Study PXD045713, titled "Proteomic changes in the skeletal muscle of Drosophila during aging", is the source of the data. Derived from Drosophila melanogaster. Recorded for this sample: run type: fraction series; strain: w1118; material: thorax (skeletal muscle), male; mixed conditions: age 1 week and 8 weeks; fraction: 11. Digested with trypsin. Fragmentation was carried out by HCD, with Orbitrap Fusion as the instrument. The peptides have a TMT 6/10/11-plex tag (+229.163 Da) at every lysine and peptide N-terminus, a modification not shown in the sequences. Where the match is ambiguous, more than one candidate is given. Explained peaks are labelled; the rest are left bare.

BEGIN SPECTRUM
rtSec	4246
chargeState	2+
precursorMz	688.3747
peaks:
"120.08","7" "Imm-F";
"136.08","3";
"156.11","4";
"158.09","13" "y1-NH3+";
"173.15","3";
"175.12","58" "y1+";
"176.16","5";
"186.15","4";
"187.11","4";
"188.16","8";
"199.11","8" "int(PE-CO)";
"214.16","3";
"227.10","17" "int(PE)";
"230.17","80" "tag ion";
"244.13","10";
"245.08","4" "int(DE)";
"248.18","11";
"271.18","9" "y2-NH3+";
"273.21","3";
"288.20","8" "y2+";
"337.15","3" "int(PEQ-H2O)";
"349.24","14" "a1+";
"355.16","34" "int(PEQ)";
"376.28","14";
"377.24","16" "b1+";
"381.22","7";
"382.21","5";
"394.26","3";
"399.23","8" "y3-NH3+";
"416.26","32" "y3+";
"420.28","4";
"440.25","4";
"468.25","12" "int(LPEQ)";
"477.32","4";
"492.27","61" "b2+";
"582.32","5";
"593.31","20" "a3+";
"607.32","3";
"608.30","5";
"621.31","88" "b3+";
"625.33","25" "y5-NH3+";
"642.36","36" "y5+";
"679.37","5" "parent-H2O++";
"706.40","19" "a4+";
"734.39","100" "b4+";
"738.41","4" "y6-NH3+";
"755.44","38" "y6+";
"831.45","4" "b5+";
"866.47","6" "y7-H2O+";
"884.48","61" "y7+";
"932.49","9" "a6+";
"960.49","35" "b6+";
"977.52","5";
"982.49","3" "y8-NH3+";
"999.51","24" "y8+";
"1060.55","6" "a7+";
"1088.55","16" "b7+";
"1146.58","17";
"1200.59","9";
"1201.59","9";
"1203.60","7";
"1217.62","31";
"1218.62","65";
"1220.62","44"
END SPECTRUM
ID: FDELPEQLR
Confidence: 99%
Molecular formula: C59[13C]4H99N14[15N]O19; Error: +0.2 ppm; Explained intensity: 75%; Bond coverage: 8 of 8; From protein: GH01974p (Nepl15, Q95U74); Location: 646-654; Taxon: Drosophila melanogaster; Neutral mass: 1374.735 Da